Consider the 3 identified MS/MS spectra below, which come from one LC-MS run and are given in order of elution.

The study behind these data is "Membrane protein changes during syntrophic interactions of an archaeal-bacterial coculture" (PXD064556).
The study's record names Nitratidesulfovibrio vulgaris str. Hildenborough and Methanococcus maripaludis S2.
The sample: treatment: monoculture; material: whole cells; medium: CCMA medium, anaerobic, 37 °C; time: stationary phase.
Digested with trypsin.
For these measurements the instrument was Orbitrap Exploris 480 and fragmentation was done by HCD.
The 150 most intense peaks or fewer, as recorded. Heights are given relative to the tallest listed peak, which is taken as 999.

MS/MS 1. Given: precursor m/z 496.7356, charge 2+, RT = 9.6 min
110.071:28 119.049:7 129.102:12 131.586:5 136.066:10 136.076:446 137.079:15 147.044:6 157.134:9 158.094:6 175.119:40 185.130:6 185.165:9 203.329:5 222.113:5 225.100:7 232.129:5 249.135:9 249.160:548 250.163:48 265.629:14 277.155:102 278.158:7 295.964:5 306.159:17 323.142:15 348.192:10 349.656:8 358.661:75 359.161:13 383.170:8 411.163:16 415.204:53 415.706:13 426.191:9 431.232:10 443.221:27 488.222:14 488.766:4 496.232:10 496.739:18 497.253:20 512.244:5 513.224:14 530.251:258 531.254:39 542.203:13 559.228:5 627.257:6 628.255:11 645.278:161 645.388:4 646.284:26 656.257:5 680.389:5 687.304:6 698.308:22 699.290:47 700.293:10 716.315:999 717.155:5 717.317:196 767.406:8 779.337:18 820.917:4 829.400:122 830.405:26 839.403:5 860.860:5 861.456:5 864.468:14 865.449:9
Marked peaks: {"175.119": "y1 +R", "306.159": "y2 +M", "443.221": "y3 +H", "530.251": "y4 +S", "265.629": "y4++", "645.278": "y5 +D", "323.142": "y5++", "716.315": "y6 +A", "358.661": "y6++", "829.400": "y7 +I", "415.204": "y7++", "277.155": "b2 +YI", "348.192": "b3 +A", "687.304": "b6 +DSH", "158.094": "y1-NH3", "426.191": "y3-NH3", "512.244": "y4-H2O", "513.224": "y4-NH3", "628.255": "y5-NH3", "698.308": "y6-H2O", "699.290": "y6-NH3", "349.656": "y6-H2O++", "249.160": "a2", "488.222": "precursor-NH3++", "496.739": "precursor++", "157.134": "internal IA-CO", "185.130": "internal IA", "225.100": "internal SH", "411.163": "internal ADSH", "110.071": "immonium H", "136.076": "immonium Y", "137.079": "immonium Y 13C", "250.163": "a2 13C", "278.158": "b2 13C", "359.161": "y6++ 13C", "415.706": "y7++ 13C", "531.254": "y4 13C", "646.284": "y5 13C", "700.293": "y6-NH3 13C", "717.317": "y6 13C", "830.405": "y7 13C"}
What it could be:
1. YIADSHMR (99%)
Precursor error: +2.1 ppm | Protein's organism: Methanococcus maripaludis | Order taken from the database: none

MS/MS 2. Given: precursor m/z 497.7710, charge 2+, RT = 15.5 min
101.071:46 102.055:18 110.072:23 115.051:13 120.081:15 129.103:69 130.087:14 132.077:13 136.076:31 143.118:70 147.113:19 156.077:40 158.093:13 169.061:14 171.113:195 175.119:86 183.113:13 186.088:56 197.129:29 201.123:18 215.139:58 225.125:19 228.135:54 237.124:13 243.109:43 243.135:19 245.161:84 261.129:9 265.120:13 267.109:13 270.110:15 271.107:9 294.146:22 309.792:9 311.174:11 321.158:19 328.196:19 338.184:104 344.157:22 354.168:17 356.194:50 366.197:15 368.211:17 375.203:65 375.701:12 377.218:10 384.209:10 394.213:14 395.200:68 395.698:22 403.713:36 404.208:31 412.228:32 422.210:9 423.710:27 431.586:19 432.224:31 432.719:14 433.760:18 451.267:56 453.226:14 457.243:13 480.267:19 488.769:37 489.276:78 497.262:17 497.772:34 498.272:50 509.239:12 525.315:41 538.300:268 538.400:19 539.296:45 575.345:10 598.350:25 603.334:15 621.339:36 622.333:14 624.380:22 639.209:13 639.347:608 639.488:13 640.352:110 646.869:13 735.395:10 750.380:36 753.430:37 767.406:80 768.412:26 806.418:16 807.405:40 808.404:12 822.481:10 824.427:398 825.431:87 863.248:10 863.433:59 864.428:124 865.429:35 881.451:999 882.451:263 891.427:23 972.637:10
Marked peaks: {"175.119": "y1 +R", "338.184": "y2 +Y", "451.267": "y3 +L", "538.300": "y4 +S", "639.347": "y5 +T", "767.406": "y6 +Q", "384.209": "y6++", "824.427": "y7 +G", "881.451": "y8 +G", "171.113": "b2 +LG", "228.135": "b3 +G", "356.194": "b4 +Q", "457.243": "b5 +T", "158.093": "y1-NH3", "321.158": "y2-NH3", "621.339": "y5-H2O", "311.174": "y5-H2O++", "750.380": "y6-NH3", "375.203": "y6-H2O++", "806.418": "y7-H2O", "807.405": "y7-NH3", "403.713": "y7-H2O++", "404.208": "y7-NH3++", "863.433": "y8-H2O", "864.428": "y8-NH3", "432.224": "y8-H2O++", "432.719": "y8-NH3++", "143.118": "a2", "328.196": "a4", "488.769": "precursor-H2O++", "497.772": "precursor++", "115.051": "internal GG", "183.113": "internal SL-H2O", "186.088": "internal GQ", "201.123": "internal SL", "243.109": "internal GGQ", "344.157": "internal GGQT", "101.071": "immonium Q", "136.076": "immonium Y", "375.701": "y6-H2O++ 13C", "640.352": "y5 13C", "768.412": "y6 13C", "808.404": "y7-NH3 13C", "825.431": "y7 13C", "865.429": "y8-NH3 13C", "882.451": "y8 13C"}
What it could be:
1. LGGQTSLYR (99%)
Precursor error: +3.1 ppm | Protein's organism: Methanococcus maripaludis | Order taken from the database: none

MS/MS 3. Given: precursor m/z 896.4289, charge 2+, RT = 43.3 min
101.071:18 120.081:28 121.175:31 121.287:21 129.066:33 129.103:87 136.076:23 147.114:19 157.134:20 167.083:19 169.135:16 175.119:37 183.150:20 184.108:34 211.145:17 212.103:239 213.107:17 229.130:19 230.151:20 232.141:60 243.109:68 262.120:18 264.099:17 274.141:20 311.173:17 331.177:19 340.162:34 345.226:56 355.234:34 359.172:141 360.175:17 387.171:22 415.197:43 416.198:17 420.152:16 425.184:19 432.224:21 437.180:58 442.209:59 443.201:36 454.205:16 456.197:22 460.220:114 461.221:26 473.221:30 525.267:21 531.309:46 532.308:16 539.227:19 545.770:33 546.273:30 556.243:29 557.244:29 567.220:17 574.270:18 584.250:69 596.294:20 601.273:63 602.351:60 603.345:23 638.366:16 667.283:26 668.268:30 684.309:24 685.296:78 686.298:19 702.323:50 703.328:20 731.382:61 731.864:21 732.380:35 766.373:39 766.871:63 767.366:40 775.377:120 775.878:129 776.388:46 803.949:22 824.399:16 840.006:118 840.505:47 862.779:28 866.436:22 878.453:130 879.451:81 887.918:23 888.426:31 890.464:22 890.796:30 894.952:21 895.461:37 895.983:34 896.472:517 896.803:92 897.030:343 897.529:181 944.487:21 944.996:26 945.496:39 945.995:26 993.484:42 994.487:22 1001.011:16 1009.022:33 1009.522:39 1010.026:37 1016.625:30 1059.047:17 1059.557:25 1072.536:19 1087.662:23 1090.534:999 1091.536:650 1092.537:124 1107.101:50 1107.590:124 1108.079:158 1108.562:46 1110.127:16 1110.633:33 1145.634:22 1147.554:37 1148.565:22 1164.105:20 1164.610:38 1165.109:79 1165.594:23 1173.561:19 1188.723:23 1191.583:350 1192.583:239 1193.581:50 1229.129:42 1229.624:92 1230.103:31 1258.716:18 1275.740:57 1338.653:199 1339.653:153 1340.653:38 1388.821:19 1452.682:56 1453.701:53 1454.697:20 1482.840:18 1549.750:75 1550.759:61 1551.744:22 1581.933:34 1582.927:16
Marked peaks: {"175.119": "y1 +R", "232.141": "y2 +G", "345.226": "y3 +L", "531.309": "y4 +W", "731.382": "y6 +EA", "878.453": "y7 +F", "993.484": "y8 +D", "1090.534": "y9 +P", "545.770": "y9++", "1191.583": "y10 +T", "596.294": "y10++", "1338.653": "y11 +F", "1452.682": "y12 +N", "1549.750": "y13 +P", "775.377": "y13++", "129.066": "b2 +GA", "243.109": "b3 +N", "340.162": "b4 +P", "454.205": "b5 +N", "601.273": "b6 +F", "702.323": "b7 +T", "1173.561": "y10-H2O", "766.373": "y13-H2O++", "766.871": "y13-NH3++", "437.180": "b5-NH3", "584.250": "b6-NH3", "684.309": "b7-H2O", "685.296": "b7-NH3", "101.071": "a2", "887.918": "precursor-NH3++", "184.108": "internal NP-CO", "212.103": "internal NP", "262.120": "internal NF", "359.172": "internal PNF", "460.220": "internal PNFT", "120.081": "immonium F", "213.107": "internal NP 13C", "360.175": "internal PNF 13C", "461.221": "internal PNFT 13C", "532.308": "y4 13C", "546.273": "y9++ 13C", "686.298": "b7-NH3 13C", "703.328": "b7 13C", "732.380": "y6 13C", "767.366": "y13-NH3++ 13C", "775.878": "y13++ 13C", "879.451": "y7 13C", "888.426": "precursor-NH3++ 13C", "994.487": "y8 13C", "1091.536": "y9 13C", "1092.537": "y9 13C2", "1192.583": "y10 13C", "1193.581": "y10 13C2", "1339.653": "y11 13C", "1340.653": "y11 13C2", "1550.759": "y13 13C"}
What it could be:
1. GANPNFTPDFEAWLGR (99%)
Precursor error: +3.1 ppm | Protein's organism: Methanococcus maripaludis | Order taken from the database: G1-A2, E11-A12